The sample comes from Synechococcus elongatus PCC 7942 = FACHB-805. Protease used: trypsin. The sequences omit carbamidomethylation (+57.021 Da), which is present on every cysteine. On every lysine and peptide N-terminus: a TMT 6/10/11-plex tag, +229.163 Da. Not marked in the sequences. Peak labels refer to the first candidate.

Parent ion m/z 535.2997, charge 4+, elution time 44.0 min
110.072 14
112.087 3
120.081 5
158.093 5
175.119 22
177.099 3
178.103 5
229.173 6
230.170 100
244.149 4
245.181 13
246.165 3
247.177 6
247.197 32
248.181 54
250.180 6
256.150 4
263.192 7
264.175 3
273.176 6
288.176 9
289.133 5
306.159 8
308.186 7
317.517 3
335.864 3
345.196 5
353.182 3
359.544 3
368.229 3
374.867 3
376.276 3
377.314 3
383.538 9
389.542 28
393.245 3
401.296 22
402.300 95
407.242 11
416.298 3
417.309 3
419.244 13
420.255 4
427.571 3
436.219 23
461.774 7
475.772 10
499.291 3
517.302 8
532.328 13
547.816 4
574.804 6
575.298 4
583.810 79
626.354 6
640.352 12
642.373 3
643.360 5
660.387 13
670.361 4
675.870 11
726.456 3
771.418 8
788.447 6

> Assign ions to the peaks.
y1 +R: 175.119
y2 +M: 306.159
y3 +L: 419.244
y4 +L: 532.328
y5 +Q: 660.387
y6 +Q: 788.447
b5++: 407.242
b6++ +H: 475.772
b6+++: 317.517
b8++ +TD: 583.810
b8+++: 389.542
b9++ +L: 640.352
b10++ +A: 675.870
y1-NH3: 158.093
y2-NH3: 289.133
y5-NH3: 643.360
y6-NH3: 771.418
b8-H2O++: 574.804
b8-NH3++: 575.298
imm(H): 110.072
imm(R-NH3): 112.087
intact tag: 230.170

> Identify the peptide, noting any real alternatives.
GREIQHTDLAQQLLMR
Conf.: almost certain

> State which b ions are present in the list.
b5, b6, b8, b9 and b10.

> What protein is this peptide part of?
Translation initiation factor IF-3 (infC, Q31S72), residues 136 to 151.

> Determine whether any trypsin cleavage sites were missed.
1 missed: after R2.

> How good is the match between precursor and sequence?
The theoretical value, m/z 535.2980, yields a relative error of +3.2 ppm.